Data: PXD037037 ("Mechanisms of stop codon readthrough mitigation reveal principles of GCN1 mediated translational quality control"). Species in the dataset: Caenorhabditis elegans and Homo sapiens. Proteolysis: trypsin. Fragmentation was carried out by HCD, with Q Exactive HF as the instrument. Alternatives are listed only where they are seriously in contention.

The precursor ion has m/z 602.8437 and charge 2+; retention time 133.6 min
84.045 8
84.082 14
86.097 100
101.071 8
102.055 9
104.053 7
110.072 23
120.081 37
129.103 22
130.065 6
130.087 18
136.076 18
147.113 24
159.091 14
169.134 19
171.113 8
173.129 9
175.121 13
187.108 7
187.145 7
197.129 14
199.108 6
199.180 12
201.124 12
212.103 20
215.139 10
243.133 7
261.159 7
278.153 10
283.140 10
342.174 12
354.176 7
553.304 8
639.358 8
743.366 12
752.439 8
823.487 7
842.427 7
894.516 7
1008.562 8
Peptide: VPNAAIFTIMK
Match confidence: near certain
Competing matches: -
Modified residues: none; Matched intensity: 66%; Bond coverage: 8 of 10; Protein: Probable DNA-directed RNA polymerase II subunit RPB11 (rpb-11, Q9XVH6); Protein positions: 26-36; Taxon: Caenorhabditis elegans; Observed mass: 1203.673 Da; Order taken from the database: F7-I9
Peak labels:
mz,ion
84.08,immonium K-NH3
86.10,immonium L/I
104.05,immonium M
120.08,immonium F
129.10,y1-H2O
130.09,y1-NH3
147.11,y1
169.13,a2
187.15,internal TI-CO
197.13,b2
212.10,internal PN
215.14,internal TI
261.16,internal IF
278.15,y2
283.14,internal PNA
354.18,internal PNAA
553.30,y10++
639.36,y5
752.44,y6
823.49,y7
894.52,y8
1008.56,y9